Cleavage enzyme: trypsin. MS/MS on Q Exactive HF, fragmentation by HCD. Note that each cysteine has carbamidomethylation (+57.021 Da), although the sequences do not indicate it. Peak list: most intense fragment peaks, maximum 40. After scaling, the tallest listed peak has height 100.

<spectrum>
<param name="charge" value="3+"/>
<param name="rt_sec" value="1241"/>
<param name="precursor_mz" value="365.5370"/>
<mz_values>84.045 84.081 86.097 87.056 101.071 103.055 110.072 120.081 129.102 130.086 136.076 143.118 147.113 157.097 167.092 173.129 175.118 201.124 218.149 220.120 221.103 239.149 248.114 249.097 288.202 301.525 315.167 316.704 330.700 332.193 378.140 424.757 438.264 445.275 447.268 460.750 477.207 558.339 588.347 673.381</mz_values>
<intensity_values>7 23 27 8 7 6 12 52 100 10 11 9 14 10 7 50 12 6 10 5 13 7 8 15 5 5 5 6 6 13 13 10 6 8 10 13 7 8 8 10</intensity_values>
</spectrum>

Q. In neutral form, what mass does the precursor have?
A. The neutral mass is 1093.589 Da, from (m/z − 1.00728) × 3.

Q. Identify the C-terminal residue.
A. Lysine, written K.

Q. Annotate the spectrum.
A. imm(E-H2O) 84.045, imm(K-NH3) 84.081, imm(L/I) 86.097, imm(N) 87.056, imm(Q) 101.071, imm(H) 110.072, a2 129.102, y1-NH3 130.086, y1 147.113, b2 157.097, y2-NH3 201.124, y2 218.149, y3-NH3 315.167, y3 332.193, y4 445.275, y8-H2O^2 460.750, y6 673.381

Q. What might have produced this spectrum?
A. {"GVQHEVLNAK": "99%"}

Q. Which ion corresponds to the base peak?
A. The signal at m/z 129.102 is annotated a2: the first 2 residues (GV), charge 1+, minus CO.

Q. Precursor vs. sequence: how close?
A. Error +1.1 ppm vs. calculated m/z 365.5366.

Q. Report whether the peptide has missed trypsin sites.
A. No, none.

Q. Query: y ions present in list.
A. y1, y2, y3, y4 and y6.